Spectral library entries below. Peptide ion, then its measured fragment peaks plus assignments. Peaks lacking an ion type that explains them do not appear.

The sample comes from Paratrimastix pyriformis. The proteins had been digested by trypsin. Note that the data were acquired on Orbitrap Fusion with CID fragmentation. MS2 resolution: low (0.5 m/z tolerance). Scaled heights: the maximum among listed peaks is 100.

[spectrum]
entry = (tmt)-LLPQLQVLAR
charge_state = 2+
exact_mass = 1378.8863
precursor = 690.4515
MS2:
mass 315.35 | y 12 | label a1
mass 341.34 | y 2 | label y3-H2O
mass 342.28 | y 4 | label y3-NH3
mass 343.40 | y 39 | label b1
mass 428.35 | y 6 | label a2
mass 456.33 | y 53 | label b2
mass 457.31 | y 2 | label b2 M+1
mass 586.50 | y 3 | label y5
mass 681.55 | y 24 | label b4
mass 766.64 | y 2 | label a5
mass 794.57 | y 5 | label b5
mass 922.69 | y 6 | label b6
mass 924.66 | y 100 | label y8
mass 1021.75 | y 8 | label b7
mass 1037.65 | y 28 | label y9
mass 1038.60 | y 5 | label y9 M+1
mass 1134.81 | y 4 | label b8
mass 1135.82 | y 1 | label b8 M+1
mass 1205.91 | y 8 | label b9
Match probability: 99%